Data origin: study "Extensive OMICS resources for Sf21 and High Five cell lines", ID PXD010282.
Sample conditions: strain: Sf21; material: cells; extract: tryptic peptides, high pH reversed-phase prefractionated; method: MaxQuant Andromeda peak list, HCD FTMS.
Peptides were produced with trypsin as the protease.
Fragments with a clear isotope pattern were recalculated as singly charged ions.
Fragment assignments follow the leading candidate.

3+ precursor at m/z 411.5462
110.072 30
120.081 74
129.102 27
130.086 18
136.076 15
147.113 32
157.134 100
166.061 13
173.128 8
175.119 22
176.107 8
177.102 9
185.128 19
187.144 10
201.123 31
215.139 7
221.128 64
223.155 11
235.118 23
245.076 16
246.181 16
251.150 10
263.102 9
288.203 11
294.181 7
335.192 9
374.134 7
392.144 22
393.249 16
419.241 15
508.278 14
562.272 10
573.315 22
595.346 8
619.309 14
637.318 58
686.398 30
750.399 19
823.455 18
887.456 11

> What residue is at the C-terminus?
That is arginine (R).

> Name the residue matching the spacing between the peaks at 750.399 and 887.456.
The interval measures 137.057 and matches histidine (H), residue mass 137.059.

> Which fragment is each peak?
175.119 -> y1+ +R; 419.241 -> y3+ +PF; 637.318 -> y5+ +AM(+15.99); 750.399 -> y6+ +L; 887.456 -> y7+ +H; 573.315 -> y5-CH4SO+; 686.398 -> y6-CH4SO+; 823.455 -> y7-CH4SO+; 221.128 -> a2+; 110.072 -> immonium H; 120.081 -> immonium F

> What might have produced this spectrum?
TFPHLAM(+15.99)PFR
P(correct): 99%

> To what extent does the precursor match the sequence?
With a calculated m/z of 411.5463, the error comes to -0.3 ppm.